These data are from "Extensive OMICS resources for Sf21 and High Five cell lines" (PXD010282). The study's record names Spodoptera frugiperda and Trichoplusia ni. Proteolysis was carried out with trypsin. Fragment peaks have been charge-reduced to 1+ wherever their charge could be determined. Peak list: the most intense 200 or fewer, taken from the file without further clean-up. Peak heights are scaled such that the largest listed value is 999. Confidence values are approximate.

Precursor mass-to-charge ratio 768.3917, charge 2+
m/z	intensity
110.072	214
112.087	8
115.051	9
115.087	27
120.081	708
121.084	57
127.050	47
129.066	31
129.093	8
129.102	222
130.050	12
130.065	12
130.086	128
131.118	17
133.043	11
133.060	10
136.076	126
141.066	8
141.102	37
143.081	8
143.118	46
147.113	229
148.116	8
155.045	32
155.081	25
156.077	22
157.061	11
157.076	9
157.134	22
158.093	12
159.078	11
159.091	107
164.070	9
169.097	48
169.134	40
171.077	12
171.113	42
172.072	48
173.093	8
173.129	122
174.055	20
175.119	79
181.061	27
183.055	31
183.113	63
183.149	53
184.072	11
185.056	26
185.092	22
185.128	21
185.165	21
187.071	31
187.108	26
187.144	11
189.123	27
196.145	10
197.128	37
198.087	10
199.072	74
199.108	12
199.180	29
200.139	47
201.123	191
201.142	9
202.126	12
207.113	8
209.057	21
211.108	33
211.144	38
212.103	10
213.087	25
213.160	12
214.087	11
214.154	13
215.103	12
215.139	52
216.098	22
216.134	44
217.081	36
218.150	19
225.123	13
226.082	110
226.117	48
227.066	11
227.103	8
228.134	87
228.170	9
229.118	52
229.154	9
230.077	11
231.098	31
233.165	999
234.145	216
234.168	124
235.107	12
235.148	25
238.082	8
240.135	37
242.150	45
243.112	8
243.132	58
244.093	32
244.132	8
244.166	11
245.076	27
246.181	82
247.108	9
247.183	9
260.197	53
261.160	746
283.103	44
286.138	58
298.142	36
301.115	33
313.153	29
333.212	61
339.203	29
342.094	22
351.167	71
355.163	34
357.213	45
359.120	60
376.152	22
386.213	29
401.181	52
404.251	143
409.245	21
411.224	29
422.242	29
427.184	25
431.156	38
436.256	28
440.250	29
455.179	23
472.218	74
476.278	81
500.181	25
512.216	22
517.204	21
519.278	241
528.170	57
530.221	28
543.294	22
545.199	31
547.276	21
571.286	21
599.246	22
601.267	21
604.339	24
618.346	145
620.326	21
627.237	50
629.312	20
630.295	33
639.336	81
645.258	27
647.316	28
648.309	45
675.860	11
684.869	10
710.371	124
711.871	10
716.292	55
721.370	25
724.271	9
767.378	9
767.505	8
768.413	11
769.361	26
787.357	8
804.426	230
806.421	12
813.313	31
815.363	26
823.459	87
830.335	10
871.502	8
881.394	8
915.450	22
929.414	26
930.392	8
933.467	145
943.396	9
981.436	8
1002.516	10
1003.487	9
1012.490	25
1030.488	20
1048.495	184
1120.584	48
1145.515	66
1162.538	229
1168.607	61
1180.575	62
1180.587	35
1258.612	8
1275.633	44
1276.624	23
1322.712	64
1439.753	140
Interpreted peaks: 147.113 y1 +K; 234.145 y2 +S; 333.212 y3 +V; 404.251 y4 +A; 519.278 y5 +D; 618.346 y6 +V; 804.426 y7 +W; 933.467 y8 +E; 1048.495 y9 +N(deam); 1162.538 y10 +N; 1275.633 y11 +I; 261.160 b2 +LF; 129.102 y1-H2O; 130.086 y1-NH3; 216.134 y2-H2O; 915.450 y8-H2O; 1030.488 y9-H2O; 1145.515 y10-NH3; 629.312 y11-H2O(2+); 233.165 a2; 143.118 internal AV-CO; 159.078 internal DA-CO; 169.097 internal VS-H2O; 171.113 internal AV; 187.071 internal DA; 187.108 internal VS; 200.139 internal IN-CO; 215.103 internal VD; 217.081 internal N(deam)E-CO; 227.066 internal N(deam)E-H2O; 228.134 internal IN; 230.077 internal NN(deam); 245.076 internal N(deam)E; 286.138 internal VDA; 359.120 internal NN(deam)E; 401.181 internal WVD; 431.156 internal N(deam)EW; 472.218 internal WVDA; 530.221 internal N(deam)EWV; 545.199 internal NN(deam)EW; 120.081 imm F; 159.091 imm W; 121.084 imm F isotope; 148.116 y1 isotope; 201.142 internal IN-CO isotope; 234.168 a2 isotope; 235.148 y2 isotope
Match: LFINN(deam)EWVDAVSK
Confidence in the match: almost certain
Molecular formula: C71H106N16O22; Calculated mass: 1534.7668 Da; Precursor mass error: +1.4 ppm; Bond coverage: 11 of 12